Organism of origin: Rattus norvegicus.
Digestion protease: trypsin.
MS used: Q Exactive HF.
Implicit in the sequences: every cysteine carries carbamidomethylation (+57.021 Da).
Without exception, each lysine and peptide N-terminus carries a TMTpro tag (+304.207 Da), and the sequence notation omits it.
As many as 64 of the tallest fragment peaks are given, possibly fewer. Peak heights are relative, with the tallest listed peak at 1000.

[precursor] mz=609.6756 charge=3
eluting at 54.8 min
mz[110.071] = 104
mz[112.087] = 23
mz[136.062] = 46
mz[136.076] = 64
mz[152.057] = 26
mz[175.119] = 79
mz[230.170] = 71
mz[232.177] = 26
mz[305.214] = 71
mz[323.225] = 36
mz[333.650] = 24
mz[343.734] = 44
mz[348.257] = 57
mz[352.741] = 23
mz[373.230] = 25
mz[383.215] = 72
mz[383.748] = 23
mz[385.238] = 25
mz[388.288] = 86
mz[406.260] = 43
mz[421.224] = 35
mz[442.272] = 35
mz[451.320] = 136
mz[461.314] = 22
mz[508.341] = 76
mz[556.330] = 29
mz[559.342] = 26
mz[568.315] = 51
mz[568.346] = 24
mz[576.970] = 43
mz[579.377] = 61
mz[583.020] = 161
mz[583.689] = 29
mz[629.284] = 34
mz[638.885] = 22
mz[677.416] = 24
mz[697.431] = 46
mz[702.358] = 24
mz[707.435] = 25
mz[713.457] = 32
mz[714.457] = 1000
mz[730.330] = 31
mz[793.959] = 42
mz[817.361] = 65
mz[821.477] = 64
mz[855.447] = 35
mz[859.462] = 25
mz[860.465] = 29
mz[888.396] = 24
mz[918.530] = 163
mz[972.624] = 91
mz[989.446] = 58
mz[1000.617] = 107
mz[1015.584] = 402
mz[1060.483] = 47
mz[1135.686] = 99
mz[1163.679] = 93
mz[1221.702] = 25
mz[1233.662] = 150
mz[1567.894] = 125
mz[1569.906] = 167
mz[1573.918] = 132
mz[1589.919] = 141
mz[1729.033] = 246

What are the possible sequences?
RLGT(+79.97)PPGGGAAGK - 99%

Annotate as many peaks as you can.
714.457 b4-H3PO4
1015.584 y9
918.530 y8
451.320 y1
508.341 y2
305.214 tag ion
821.477 y7
579.377 y3
406.260 b5-H3PO4++
1221.702 b11-H3PO4
707.435 y5
112.087 R-NH3 immonium
461.314 b1

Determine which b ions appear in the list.
b1.